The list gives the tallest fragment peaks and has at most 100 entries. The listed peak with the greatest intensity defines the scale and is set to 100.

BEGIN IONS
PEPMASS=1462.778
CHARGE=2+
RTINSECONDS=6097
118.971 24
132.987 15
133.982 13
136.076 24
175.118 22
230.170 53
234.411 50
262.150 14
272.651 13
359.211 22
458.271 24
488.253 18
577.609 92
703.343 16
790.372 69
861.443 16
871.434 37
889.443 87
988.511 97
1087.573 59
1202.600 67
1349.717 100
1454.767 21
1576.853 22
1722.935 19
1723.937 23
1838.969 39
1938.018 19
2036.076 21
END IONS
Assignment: (+229.16)-EESQSVVVDFLLPTGVYLNFPVSR
How sure: 0.99
Modifications: a TMT 6/10/11-plex tag on the N-terminus
Elemental formula: C132[13C]4H211N30[15N]O40
Explained intensity: 66%
Backbone bonds with an ion: 12 of 23
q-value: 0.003
Interpreted peaks:
* 136.076 = Y immonium
* 175.118 = y1+
* 230.170 = intact tag
* 262.150 = y2+
* 359.211 = b1+
* 458.271 = y4+
* 488.253 = b2+
* 703.343 = b4+
* 790.372 = b5+
* 861.443 = a6+
* 871.434 = b6-H2O+
* 889.443 = b6+
* 988.511 = b7+
* 1087.573 = b8+
* 1202.600 = b9+
* 1349.717 = y12+

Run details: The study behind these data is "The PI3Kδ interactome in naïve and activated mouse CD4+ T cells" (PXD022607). Sample organism: Mus musculus. Sample details: material: CD4+ T cell blasts; extract: streptavidin affinity purification; mixed: p110δ-AviTag vs control pull-down, unstimulated vs TCR-stimulated. Proteolysis: trypsin. Spectra from Q Exactive Plus, fragmentation method HCD.